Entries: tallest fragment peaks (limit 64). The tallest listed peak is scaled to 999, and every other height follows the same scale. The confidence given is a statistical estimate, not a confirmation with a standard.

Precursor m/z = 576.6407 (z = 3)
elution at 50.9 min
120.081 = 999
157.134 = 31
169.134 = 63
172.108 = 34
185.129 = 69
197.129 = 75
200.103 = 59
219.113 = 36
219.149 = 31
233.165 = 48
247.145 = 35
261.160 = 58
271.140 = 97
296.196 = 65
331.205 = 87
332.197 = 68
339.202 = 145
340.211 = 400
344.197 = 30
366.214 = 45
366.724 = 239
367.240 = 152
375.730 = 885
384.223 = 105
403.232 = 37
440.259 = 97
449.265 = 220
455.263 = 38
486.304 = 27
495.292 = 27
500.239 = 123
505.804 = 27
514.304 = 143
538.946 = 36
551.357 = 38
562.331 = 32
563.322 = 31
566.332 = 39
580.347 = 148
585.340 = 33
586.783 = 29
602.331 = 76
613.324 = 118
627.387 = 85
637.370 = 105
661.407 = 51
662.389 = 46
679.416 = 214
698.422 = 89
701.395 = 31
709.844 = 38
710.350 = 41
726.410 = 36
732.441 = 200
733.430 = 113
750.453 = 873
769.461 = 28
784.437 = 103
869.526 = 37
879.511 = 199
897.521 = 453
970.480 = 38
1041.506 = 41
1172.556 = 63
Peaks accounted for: 500.239 [y4] | 613.324 [y5] | 726.410 [y6] | 970.480 [y8] | 1041.506 [y9] | 1172.556 [y10] | 586.783 [y10 2+] | 709.844 [y12 2+] | 538.946 [y14 3+] | 120.081 [imm. F] | 710.350 [y12 2+ iso1]
Suggested sequence: IPVFVMADEILGHMR (0.99)
PTMs: none
Formula: C78H126N20O20S2
Mass error: +6.0 ppm
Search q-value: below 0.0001
Source protein: 2-oxoglutarate synthase subunit KorA (korA, Q6M1B3)
Residues: 163-177
Taxon: Methanococcus maripaludis
Precursor neutral mass: 1726.900 Da
Residues the ladder does not order: P2-V3, F4-V5, D8-E9, G12-R15

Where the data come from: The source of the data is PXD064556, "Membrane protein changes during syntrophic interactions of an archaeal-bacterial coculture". Species listed for the study: Nitratidesulfovibrio vulgaris str. Hildenborough and Methanococcus maripaludis S2. Sample details: treatment: monoculture; material: whole cells; medium: CCMA medium, anaerobic, 37 °C; time: stationary phase. Protein cleavage by trypsin. Fragmentation by HCD; spectra measured on Orbitrap Exploris 480.